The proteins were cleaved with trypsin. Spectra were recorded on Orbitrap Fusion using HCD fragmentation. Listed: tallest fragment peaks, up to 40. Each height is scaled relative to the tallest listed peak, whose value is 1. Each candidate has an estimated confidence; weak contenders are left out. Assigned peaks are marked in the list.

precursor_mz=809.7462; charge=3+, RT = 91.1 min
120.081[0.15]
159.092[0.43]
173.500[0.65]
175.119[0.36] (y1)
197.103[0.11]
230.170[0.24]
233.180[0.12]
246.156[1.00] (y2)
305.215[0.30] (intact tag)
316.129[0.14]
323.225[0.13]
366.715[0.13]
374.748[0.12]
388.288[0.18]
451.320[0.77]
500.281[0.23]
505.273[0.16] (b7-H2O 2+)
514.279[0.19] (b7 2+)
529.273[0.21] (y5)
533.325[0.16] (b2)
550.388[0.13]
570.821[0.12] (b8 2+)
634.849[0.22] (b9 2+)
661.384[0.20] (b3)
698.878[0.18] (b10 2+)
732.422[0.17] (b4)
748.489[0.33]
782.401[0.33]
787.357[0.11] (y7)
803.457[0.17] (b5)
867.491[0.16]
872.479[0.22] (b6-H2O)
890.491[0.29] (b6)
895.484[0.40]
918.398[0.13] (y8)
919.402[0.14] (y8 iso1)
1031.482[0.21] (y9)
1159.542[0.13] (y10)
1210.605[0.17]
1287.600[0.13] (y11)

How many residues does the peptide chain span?
Its length is 19 residues.

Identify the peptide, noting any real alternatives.
#1 (+304.21)-LDQAASHLQQLMEEAPDAR | 99%
Probably mixed in: (+304.21)-GFSEGLWEIENNPTVK(+304.21) (3+, m/z 810.11): 451.320 (y1), 550.388 (y2), 748.489 (y4), 782.401 (b5), 895.484 (b6), 1210.605 (b8)